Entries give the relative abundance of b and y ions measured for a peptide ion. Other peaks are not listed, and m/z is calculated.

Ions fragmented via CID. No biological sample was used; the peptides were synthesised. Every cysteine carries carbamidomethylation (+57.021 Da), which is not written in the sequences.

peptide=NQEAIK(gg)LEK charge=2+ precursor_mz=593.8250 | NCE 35
243.11[3601] b2
276.16[1000] y2
372.15[2400] b3
372.73[400] y5++
389.24[3401] y3
408.25[700] y6++
443.19[2600] b4
472.77[200] y7++
520.77[1000] b8++
536.80[3799] y8++
556.27[2200] b5
631.38[6499] y4
744.46[4500] y5
798.41[1400] b6
815.50[6602] y6
911.49[1100] b7
944.54[10000] y7
1040.54[1899] b8

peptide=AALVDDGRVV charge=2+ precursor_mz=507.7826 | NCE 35
217.15[500] y2
256.17[2900] b3
355.23[3701] b4
373.26[500] y3
380.20[200] y7++
399.71[2200] b8++
430.28[2400] y4
436.75[7998] y8++
449.24[7100] b9++
470.26[1801] b5
472.26[1801] y9++
545.30[2000] y5
585.29[1100] b6
642.31[300] b7
660.33[10000] y6
759.40[5000] y7
798.41[1500] b8
872.48[1000] y8
897.48[2100] b9

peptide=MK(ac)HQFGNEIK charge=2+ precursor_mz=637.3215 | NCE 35
260.20[1500] y2
302.15[2600] b2
389.24[200] y3
418.22[100] y7++
439.21[2300] b3
443.21[100] b7++
486.75[8501] y8++
503.28[400] y4
507.73[800] b8++
560.30[2300] y5
564.27[500] b9++
567.27[1899] b4
571.80[2700] y9++
707.37[3799] y6
714.34[1700] b5
771.36[500] b6
835.43[3101] y7
885.40[600] b7
972.49[10000] y8
1014.45[3601] b8
1127.53[2700] b9
1142.60[200] y9

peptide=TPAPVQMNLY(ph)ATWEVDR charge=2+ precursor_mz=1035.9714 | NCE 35
389.21[500] y3
466.27[400] b5
518.26[1000] y4
594.32[300] b6
704.34[1100] y5
725.37[400] b7
803.34[400] y12++
805.38[1300] y6
839.41[400] b8
852.88[500] y13++
876.42[1899] y7
901.40[10000] y14++
936.92[6099] y15++
952.49[400] b9
985.45[600] y16++
1119.45[2100] y8
1195.52[400] b10
1232.53[1400] y9
1266.56[400] b11
1346.58[2700] y10
1367.61[200] b12
1477.62[2400] y11
1553.69[200] b13
1605.68[200] y12
1682.73[200] b14
1704.75[200] y13
1801.80[600] y14
1872.83[200] y15
1896.82[300] b16